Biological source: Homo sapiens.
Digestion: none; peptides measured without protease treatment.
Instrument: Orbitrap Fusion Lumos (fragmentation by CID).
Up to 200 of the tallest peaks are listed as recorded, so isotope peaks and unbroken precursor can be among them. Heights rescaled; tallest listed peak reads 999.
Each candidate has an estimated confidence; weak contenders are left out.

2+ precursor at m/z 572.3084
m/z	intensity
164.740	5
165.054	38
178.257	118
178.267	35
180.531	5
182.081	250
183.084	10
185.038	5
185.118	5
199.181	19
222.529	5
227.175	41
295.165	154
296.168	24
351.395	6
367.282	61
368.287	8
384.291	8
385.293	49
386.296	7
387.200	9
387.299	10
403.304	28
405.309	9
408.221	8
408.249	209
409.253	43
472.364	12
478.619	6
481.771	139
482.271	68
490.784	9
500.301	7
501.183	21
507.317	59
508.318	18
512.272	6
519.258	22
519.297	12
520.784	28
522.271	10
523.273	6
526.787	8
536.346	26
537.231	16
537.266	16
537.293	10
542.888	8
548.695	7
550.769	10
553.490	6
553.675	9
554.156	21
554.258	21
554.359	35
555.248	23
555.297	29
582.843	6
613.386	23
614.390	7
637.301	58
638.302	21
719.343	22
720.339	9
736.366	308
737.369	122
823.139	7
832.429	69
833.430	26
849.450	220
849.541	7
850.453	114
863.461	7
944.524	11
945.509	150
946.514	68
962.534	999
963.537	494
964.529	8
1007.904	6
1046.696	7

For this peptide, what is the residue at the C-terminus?
Tyrosine, symbol Y.

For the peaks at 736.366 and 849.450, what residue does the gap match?
The difference is 113.084, which corresponds to leucine or isoleucine (L/I), residue mass 113.084.

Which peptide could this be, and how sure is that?
FLFNDVLLY (prob. 99%)

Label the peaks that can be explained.
182.08 (y1), 183.08 (y1 13C), 199.18 (int. LL-CO), 227.18 (int. LL), 295.17 (y2), 296.17 (y2 13C), 408.25 (y3), 409.25 (y3 13C), 507.32 (y4), 508.32 (y4 13C), 522.27 (b4), 523.27 (b4 13C), 637.30 (b5), 638.30 (b5 13C), 719.34 (b6-NH3), 720.34 (b6-NH3 13C), 736.37 (b6), 737.37 (b6 13C), 832.43 (b7-NH3), 833.43 (b7-NH3 13C), 849.45 (b7), 850.45 (b7 13C), 944.52 (b8-H2O), 945.51 (b8-NH3), 946.51 (b8-NH3 13C), 962.53 (b8), 963.54 (b8 13C)